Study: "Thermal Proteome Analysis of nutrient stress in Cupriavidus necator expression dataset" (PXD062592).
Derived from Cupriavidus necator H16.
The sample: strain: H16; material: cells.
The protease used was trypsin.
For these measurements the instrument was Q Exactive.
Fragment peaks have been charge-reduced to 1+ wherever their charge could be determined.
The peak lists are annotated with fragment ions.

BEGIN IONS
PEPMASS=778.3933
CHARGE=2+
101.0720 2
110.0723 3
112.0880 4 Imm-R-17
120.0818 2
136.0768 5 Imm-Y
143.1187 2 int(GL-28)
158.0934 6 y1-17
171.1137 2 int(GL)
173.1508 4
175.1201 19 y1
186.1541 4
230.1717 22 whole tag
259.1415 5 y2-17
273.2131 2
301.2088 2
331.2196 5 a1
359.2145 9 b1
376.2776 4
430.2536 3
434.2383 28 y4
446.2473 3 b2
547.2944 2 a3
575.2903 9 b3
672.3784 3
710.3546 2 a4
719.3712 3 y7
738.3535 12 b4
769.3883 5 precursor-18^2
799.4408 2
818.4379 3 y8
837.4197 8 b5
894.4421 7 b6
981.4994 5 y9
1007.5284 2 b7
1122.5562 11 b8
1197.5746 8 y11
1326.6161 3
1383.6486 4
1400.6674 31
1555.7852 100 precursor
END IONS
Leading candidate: [TMT6plex]-ESEYVGLDSATR
ID confidence: 0.99
PTMs: a TMT 6/10/11-plex tag on the N-terminus
Chemical formula: C63[13C]4H107N16[15N]O25
Theoretical neutral mass: 1554.7729 Da
Cleavages seen: 9 of 11
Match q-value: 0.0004
Source protein: DNA mismatch repair protein MutS (mutS, Q0KCC0)
Precursor neutral mass: 1554.772 Da
Residues whose order the peaks leave open: S9-T11